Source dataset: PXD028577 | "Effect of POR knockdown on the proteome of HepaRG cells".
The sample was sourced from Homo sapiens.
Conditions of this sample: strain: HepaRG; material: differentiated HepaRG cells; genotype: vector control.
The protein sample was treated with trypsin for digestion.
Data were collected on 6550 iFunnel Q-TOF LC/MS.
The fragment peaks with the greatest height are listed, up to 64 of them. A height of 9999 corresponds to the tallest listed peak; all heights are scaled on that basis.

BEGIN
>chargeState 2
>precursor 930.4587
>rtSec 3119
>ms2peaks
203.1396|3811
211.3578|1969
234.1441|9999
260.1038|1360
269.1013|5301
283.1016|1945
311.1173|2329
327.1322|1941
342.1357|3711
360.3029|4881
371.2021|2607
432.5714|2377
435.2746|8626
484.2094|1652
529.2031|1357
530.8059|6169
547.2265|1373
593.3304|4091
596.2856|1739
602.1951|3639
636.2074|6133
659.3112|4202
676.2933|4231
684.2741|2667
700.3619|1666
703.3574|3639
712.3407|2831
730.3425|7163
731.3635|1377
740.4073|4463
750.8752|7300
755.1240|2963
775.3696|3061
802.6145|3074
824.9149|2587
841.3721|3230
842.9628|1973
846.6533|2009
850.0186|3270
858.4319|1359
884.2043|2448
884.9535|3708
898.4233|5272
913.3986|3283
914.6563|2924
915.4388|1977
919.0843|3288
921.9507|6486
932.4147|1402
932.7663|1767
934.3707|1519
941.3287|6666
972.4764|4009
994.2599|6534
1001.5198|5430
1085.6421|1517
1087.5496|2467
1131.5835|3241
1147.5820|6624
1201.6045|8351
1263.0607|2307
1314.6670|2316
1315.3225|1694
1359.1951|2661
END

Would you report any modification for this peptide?
Yep: carbamidomethylation on C11.

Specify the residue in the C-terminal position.
K, that is, lysine.

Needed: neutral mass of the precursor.
(m/z − 1.00728) × 2 = 1858.903 Da.

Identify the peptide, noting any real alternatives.
SGTNWLAEILC[Carbamidomethyl]LMHSK
Certainty: near certain

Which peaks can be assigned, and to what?
234.1441 y2; 371.2021 y3; 1001.5198 y8; 1201.6045 y10; 1314.6670 y11; 750.8752 y12²⁺; 858.4319 y14²⁺; 659.3112 b6; 730.3425 b7; 972.4764 b9; 342.1357 b4-H2O; 529.2031 b5-NH3; 712.3407 b7-H2O; 841.3721 b8-H2O; 921.9507 parent-NH3²⁺

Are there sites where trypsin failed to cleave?
It has none.

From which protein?
Sulfotransferase 2A1 (SULT2A1, Q06520), residues 45 to 60.

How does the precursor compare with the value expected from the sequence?
m/z (calc) = 930.4608; error = -2.2 ppm.

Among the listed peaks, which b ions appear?
b6, b7 and b9.